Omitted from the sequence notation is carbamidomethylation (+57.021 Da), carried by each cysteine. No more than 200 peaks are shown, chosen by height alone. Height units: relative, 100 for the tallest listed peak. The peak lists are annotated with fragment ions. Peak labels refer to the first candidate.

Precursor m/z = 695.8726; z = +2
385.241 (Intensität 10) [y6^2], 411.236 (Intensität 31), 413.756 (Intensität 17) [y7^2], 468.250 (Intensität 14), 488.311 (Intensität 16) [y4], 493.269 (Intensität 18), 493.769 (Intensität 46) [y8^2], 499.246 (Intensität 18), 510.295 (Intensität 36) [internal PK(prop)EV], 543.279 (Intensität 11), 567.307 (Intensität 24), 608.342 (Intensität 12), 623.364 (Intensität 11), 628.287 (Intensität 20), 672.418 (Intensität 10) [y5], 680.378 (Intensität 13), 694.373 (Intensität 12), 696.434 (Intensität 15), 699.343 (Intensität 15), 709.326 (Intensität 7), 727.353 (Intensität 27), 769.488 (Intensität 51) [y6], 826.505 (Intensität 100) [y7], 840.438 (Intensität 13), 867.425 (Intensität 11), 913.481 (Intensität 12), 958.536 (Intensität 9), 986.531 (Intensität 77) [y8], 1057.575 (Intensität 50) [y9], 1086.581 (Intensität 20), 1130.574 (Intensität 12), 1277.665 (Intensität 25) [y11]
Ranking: {"IGYACGPK(prop)EVIK": "probable, 90%"}
PTMs: propionylation on K8
Chemical formula: C63H103N15O18S
Bond coverage: 7 of 11

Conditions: Enzyme used for proteolysis: trypsin.